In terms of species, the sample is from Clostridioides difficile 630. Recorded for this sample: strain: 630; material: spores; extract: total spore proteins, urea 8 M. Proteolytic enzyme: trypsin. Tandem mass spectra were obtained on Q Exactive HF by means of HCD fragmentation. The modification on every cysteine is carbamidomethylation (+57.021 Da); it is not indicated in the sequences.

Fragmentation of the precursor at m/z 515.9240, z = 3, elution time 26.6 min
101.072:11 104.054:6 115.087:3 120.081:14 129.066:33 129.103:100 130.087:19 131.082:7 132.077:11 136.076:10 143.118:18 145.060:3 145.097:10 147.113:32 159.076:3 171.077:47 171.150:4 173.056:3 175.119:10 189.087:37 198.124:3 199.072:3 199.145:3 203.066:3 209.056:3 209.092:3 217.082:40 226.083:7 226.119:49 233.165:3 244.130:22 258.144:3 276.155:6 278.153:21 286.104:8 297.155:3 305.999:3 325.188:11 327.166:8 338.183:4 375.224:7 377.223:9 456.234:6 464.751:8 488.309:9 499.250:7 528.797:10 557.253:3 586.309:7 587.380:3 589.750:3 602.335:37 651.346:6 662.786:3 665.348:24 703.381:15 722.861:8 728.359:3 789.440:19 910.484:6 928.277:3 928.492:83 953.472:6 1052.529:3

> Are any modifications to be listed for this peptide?
No reportable modification.

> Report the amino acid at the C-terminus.
Residue: lysine (K).

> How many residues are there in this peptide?
Residues: 14.

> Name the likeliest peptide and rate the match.
TDSADKPQTPQVMK
Est. probability: 99%

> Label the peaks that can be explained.
- 129.103: y1-18
- 928.492: y8
- 226.119: PQ internal
- 217.082: b2
- 602.335: y5
- 189.087: a2
- 147.113: y1
- 665.348: y12^2
- 244.130: DK internal
- 278.153: y2
- 130.087: y1-17
- 703.381: y6
- 325.188: PQV internal
- 101.072: Q immonium
- 528.797: y9^2
- 377.223: y3
- 464.751: y8^2
- 722.861: y13^2
- 286.104: b3-18
- 327.166: PQT internal
- 131.082: SA-28 internal
- 586.309: y10^2
- 456.234: y8-17^2
- 651.346: PQTPQV internal
- 104.054: M immonium
- 910.484: y8-18
- 159.076: SA internal
- 203.066: DS internal
- 198.124: PQ-28 internal
- 199.072: b2-18

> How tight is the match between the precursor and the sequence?
The computed m/z is 515.9241; the error is therefore -0.2 ppm.